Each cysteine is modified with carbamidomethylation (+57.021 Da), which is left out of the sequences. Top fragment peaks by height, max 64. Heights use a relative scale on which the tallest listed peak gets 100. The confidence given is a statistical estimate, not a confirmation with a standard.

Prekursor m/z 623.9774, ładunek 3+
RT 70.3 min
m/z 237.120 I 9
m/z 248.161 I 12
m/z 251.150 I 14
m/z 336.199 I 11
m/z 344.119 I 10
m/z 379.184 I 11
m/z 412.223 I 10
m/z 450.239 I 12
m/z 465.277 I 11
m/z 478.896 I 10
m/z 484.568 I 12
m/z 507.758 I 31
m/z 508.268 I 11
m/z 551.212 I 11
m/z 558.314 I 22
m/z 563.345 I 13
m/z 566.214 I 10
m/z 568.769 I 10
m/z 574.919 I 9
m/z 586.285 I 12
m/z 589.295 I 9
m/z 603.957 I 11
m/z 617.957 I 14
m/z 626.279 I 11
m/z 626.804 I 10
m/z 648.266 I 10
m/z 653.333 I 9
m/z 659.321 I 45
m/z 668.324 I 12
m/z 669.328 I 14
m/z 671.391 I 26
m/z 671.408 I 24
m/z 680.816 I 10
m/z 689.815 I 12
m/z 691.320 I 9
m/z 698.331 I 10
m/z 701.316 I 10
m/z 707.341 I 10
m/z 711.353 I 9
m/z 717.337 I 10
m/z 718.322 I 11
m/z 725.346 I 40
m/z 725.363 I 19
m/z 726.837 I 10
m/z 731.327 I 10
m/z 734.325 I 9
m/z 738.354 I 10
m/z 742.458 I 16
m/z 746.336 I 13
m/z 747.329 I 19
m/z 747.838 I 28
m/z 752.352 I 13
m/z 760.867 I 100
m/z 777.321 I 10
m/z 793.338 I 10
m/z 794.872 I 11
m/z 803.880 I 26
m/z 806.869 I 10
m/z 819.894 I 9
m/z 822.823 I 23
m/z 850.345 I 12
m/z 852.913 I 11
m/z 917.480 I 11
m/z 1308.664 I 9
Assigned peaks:
- 237.120: y_2
- 251.150: b_2
- 558.314: b_5
- 671.391: b_6
- 336.199: b_6^2
- 450.239: b_8^2
- 507.758: b_9^2
- 589.295: b_10^2
- 668.324: b_12^2
- 725.346: b_13^2
- 760.867: b_14^2
- 852.913: b_16^2
- 659.321: b_12-18^2
- 752.352: b_14-17^2
First choice: HIGHLLPMDYSANAIAF (99%)
Mass error: -7.5 ppm; Backbone bonds with an ion: 11 of 16; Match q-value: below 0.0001; Measured neutral mass: 1868.910 Da; Peptide ends: one end was not made by the enzyme; Residues whose order the peaks leave open: H1-I2, G3-L5, P7-M8, S11-A12

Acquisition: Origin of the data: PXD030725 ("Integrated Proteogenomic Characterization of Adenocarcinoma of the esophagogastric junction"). The sample was prepared from Homo sapiens. Sample details: material: esophagogastric junction tissue. Enzyme: trypsin. Recorded on autoflex.